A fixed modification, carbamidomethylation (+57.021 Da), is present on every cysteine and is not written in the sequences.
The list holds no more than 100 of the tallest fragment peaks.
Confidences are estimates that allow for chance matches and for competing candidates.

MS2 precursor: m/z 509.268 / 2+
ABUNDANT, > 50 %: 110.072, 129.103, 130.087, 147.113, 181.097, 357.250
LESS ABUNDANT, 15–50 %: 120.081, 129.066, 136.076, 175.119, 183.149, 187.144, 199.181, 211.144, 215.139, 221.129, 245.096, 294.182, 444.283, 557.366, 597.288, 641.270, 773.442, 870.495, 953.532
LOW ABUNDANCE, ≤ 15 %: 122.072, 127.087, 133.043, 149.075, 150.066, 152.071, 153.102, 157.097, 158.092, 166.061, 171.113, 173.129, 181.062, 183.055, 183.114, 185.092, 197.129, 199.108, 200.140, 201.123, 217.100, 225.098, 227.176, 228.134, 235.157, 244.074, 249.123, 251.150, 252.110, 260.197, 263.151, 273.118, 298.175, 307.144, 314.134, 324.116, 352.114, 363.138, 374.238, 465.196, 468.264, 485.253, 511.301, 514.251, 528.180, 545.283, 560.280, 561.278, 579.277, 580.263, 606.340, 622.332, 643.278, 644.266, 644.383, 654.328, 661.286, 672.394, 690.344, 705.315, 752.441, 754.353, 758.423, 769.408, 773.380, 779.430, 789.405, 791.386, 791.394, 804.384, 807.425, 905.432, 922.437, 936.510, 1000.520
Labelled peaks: [(129.103, "y1-H2O"), (130.087, "y1-NH3"), (147.113, "y1"), (181.097, "b2-CH4SO"), (217.100, "a2"), (245.096, "b2"), (260.197, "y2"), (298.175, "LSP internal"), (314.134, "PTD internal"), (357.250, "y3"), (444.283, "y4"), (514.251, "PTDLS internal"), (557.366, "y5"), (597.288, "b6-CH4SO"), (643.278, "b6-H2O"), (661.286, "b6"), (672.394, "y6"), (773.442, "y7"), (807.425, "b8-CH4SO"), (870.495, "y8")]
Match: M(+15.99)PTDLSPIK [99%]
Calculated mass: 1016.5212 Da | Share of listed intensity explained: 39% | Backbone bonds with an ion: 8 of 8 | Measured neutral mass: 1016.521 Da

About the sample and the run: Species in the dataset: Spodoptera frugiperda and Trichoplusia ni. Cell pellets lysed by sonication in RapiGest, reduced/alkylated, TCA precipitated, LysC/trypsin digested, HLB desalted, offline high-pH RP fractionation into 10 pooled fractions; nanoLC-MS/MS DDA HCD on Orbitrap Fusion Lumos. Conditions of this sample: strain: Sf21; material: cells; extract: tryptic peptides, high pH reversed-phase prefractionated; method: MaxQuant Andromeda peak list, HCD FTMS. Enzyme: trypsin. The peak lists were processed by MaxQuant, which moves fragments of known charge to their 1+ m/z.